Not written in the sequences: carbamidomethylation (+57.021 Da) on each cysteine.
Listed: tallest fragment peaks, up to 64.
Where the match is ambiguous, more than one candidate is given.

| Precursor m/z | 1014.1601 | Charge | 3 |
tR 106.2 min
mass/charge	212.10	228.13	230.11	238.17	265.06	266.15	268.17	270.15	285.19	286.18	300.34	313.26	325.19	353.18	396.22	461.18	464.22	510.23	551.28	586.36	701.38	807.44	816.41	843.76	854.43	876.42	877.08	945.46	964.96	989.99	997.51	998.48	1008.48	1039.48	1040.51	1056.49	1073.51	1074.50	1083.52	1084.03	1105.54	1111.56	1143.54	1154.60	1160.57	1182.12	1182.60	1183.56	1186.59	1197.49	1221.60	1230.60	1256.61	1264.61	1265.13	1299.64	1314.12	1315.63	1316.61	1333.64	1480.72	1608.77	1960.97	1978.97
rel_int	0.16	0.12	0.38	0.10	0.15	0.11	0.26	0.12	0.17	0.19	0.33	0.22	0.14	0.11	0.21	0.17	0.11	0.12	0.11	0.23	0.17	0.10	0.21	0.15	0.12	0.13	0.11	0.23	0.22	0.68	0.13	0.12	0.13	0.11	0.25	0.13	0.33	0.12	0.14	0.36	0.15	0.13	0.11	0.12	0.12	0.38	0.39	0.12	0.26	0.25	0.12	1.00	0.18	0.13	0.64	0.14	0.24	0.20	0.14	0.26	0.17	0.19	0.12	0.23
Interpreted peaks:
ion	m/z
int. TQ-H2O	212.10
int. VQ	228.13
int. TQ	230.11
int. PS[Phospho]	265.06
b3-H2O+	268.17
b3+	286.18
y2+	313.26
b4-H2O+	396.22
int. PS[Phospho]PV	461.18
y8-H2O++	464.22
y5+	586.36
y6+	701.38
y7+	816.41
y14++	854.43
y8+	945.46
y17++	989.99
precursor-NH3+++	1008.48
y18++	1040.51
y9-NH3+	1056.49
y9+	1073.51
y19++	1084.03
y10+	1186.59
y23-H3PO4++	1265.13
y23++	1314.12
y12+	1480.72
y17-H2O+	1960.97
y17+	1978.97
Match: ALTQPS[Phospho]PVSTPSSVQFFLQEDDSADR[Label:13C(6)]K[Label:2H(4)], probability 0.98
Formula: C122[13C]6H197[2H]4N34O49P; Theoretical neutral mass: 3039.4472 Da; Bond coverage: 14 of 26; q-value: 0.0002; Source protein: Anion exchange protein 2 (SLC4A2, P04920); Protein's organism: Homo sapiens; Residues whose order the peaks leave open: A1-T3, P5-V8, P11-S13, V14-Q15, S23-D25, R26-K27

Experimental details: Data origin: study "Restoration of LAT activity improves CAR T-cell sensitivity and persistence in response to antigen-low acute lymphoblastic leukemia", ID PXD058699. Material from Homo sapiens was analysed. Sample details: strain: Jurkat (CD22BBz CAR clone) co-incubated with NALM6; material: cells; time: 15 min co-incubation; extract: phosphopeptides (TiO2 and Fe-NTA enrichment); fraction: high pH fraction 6. Protease used: trypsin. Recorded with HCD fragmentation (instrument: Q Exactive HF-X).